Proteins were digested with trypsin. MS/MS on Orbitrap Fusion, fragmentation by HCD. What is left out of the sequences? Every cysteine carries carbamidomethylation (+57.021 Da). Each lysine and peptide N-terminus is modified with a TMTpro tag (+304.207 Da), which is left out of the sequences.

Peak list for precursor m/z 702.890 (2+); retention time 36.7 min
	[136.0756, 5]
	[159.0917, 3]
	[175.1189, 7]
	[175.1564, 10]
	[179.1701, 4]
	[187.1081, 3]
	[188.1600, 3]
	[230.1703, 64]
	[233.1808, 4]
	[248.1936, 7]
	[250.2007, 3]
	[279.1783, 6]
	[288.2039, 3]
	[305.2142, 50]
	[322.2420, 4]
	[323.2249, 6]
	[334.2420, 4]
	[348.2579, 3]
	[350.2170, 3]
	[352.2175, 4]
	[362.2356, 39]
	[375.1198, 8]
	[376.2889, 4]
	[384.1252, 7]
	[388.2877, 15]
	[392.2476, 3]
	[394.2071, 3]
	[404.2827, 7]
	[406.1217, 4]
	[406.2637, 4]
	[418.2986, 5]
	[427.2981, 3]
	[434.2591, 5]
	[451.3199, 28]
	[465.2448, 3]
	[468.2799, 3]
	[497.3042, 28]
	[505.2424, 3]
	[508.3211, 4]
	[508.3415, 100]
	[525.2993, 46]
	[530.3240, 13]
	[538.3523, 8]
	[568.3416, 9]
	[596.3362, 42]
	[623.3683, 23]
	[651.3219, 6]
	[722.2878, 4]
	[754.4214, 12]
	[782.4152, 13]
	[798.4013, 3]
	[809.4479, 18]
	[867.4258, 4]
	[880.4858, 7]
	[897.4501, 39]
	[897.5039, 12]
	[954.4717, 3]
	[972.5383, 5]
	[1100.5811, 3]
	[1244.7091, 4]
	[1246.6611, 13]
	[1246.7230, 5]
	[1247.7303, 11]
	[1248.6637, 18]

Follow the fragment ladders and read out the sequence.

Precursor neutral mass is 1403.765 Da (m/z 702.890, charge state 2+).

y series, C-terminal end first, starting from the mass of water plus a proton (19.018):
y1 451.3199: +432.3021 = K(+304.21)
y2 508.3415: +57.0216 = G
y3 623.3683: +115.0268 = D
y4 809.4479: +186.0796 = W
y5 880.4858: +71.0379 = A
Between the last y ion and the whole peptide (MH+): 524.29 = possibly G + Y, after taking off the terminal +304.21 (order not shown)

b series, reading in from the N-terminus, initial value a proton (1.007):
b1 362.2356: +361.2283 = G with the terminal +304.21
b2 525.2993: +163.0637 = Y
b3 596.3362: +71.0369 = A
b4 782.4152: +186.0790 = W
b5 897.4501: +115.0349 = D
b6 954.4717: +57.0216 = G
From the last b ion to the whole peptide (MH+, less water): 432.29 = K(+304.21)

The peptide matched here is GYAWDGK; its mass is calculated as 1403.769 Da.

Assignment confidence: 99%
Annotation:
  451.3199 y1 +K
  508.3415 y2 +G
  623.3683 y3 +D
  809.4479 y4 +W
  880.4858 y5 +A
  362.2356 b1 +G
  525.2993 b2 +Y
  596.3362 b3 +A
  782.4152 b4 +W
  897.4501 b5 +D
  954.4717 b6 +G
  334.2420 a1
  497.3042 a2
  568.3416 a3
  754.4214 a4
  136.0756 imm. Y
  159.0917 imm. W
  305.2142 whole tag